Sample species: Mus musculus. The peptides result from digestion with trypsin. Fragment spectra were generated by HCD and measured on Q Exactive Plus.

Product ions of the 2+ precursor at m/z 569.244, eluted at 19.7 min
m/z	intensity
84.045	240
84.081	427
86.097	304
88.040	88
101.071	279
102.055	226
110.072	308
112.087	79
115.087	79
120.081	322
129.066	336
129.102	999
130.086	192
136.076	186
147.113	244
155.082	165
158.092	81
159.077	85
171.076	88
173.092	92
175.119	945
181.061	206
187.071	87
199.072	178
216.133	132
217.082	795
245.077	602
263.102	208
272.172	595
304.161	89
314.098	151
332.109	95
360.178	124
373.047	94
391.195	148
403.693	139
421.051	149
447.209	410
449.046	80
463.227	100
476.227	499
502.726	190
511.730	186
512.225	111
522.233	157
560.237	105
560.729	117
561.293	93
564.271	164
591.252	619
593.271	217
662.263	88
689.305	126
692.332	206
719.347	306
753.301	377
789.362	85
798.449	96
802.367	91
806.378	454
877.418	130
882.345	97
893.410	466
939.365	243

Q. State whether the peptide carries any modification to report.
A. No reportable modification.

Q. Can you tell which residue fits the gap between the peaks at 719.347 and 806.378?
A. The residue mass of serine (S) is 87.032, which matches the gap of 87.031.

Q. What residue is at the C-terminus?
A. That is arginine (R).

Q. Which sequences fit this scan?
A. DESSKDWDR
Confidence: almost certain
Other contenders: none found

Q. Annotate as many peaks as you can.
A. 175.119 is y1, 217.082 is a2, 591.252 is y4, 245.077 is b2, 476.227 is y3, 893.410 is y7, 806.378 is y6, 84.081 is immonium K-NH3, 447.209 is y7^2, 719.347 is y5, 84.045 is immonium E-H2O, 102.055 is immonium E, 502.726 is y8-H2O^2, 511.730 is y8^2, 314.098 is b3-H2O, 403.693 is y6^2, 216.133 is int(SK), 360.178 is y5^2, 560.729 is parent-NH3^2, 560.237 is parent-H2O^2, 332.109 is b3, 662.263 is b6, 88.040 is a1, 158.092 is y1-NH3, 112.087 is immonium R-NH3

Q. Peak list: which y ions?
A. y1, y3, y4, y5, y6, y7 and y8.

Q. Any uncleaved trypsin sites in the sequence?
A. Uncut after K5; total 1.

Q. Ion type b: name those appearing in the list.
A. b2, b3 and b6.